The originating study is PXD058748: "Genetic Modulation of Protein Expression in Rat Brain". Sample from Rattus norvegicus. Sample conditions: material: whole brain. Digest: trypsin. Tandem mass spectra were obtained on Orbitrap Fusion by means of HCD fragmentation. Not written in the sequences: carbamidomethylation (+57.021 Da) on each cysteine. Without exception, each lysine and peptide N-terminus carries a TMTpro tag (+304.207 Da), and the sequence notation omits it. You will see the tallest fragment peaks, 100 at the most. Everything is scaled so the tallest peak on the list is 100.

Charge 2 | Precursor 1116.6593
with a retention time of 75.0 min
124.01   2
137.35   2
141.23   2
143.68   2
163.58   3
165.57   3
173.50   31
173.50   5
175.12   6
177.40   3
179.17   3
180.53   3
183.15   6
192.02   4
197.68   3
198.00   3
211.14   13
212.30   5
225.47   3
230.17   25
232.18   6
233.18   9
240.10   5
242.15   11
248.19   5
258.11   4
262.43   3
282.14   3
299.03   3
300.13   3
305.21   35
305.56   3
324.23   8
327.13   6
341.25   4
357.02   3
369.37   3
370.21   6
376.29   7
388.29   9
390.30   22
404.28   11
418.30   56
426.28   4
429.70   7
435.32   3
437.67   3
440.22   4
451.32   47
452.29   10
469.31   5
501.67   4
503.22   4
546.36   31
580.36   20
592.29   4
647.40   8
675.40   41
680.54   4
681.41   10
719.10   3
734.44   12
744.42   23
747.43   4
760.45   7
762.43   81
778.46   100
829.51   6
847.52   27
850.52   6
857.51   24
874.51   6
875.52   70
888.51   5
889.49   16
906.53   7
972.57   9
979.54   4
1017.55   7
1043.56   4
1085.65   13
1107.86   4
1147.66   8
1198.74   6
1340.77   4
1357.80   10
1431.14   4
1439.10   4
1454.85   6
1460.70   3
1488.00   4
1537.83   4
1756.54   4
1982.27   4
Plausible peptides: {"LQESLPILQQPTEK": 0.99}
Modified residues: only the fixed ones
Monoisotopic mass: 2231.3022 Da
Explained intensity: 72%
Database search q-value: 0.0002
Order not shown by the fragments: none
Fragment annotation: 778.46 = y4 | 762.43 = b4 | 875.52 = b5 | 418.30 = b1 | 451.32 = y1 | 675.40 = b3 | 305.21 = intact tag | 546.36 = b2 | 847.52 = a5 | 857.51 = b5-H2O | 744.42 = b4-H2O | 390.30 = a1 | 580.36 = y2 | 889.49 = y5-NH3 | 1085.65 = b7 | 211.14 = internal LP | 734.44 = a4 | 242.15 = internal LQ | 1357.80 = y9 | 452.29 = internal PILQ | 681.41 = y3 | 972.57 = b6 | 1147.66 = y7 | 647.40 = a3 | 324.23 = internal LPI | 1017.55 = y6-NH3 | 906.53 = y5 | 760.45 = y4-H2O | 1198.74 = b8 | 183.15 = internal LP-CO | 370.21 = internal LQQ | 1454.85 = b10 | 888.51 = y5-H2O | 240.10 = internal QE-H2O | 1340.77 = y9-NH3 | 258.11 = internal QE